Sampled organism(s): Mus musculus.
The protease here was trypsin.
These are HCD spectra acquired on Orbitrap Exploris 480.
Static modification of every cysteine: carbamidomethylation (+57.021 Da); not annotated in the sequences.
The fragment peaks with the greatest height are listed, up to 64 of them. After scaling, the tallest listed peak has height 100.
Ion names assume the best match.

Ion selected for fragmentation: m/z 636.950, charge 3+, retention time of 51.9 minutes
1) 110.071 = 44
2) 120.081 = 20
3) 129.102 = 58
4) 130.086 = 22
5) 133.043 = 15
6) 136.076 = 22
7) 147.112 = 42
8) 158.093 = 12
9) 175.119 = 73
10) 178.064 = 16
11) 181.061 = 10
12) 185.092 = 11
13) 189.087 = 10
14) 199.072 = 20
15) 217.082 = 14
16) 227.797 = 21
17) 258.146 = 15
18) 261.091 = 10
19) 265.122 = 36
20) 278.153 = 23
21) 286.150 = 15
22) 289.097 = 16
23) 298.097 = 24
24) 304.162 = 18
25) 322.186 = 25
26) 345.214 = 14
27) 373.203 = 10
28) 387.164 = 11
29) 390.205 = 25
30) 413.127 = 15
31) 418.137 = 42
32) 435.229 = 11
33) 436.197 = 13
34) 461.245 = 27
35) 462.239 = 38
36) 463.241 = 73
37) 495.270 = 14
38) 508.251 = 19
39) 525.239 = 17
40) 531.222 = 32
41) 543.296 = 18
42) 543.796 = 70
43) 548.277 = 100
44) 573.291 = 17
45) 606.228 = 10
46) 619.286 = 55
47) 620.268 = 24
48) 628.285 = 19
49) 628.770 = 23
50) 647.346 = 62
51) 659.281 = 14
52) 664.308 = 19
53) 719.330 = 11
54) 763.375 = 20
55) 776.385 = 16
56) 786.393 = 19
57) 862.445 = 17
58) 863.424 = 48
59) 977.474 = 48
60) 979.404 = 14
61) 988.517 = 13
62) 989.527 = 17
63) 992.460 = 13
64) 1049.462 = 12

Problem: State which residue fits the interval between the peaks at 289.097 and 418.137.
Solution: A difference of 129.040 is observed; it matches glutamate (E), residue mass 129.043.

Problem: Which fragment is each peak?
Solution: 175.119 y(1), 390.205 y(3), 461.245 y(4), 548.277 y(5), 647.346 y(6), 776.385 y(7), 863.424 y(8), 992.460 y(9), 289.097 b(2), 418.137 b(3), 531.222 b(4), 659.281 b(5), 158.093 y(1)-NH3, 286.150 y(2)-NH3, 133.043 a(1), 258.146 internal VSA, 387.164 internal QNGS

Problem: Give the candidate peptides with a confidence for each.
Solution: CQEIQNGSESEVSASQR
P(correct): 99%

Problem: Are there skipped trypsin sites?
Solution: Missed cleavages: none.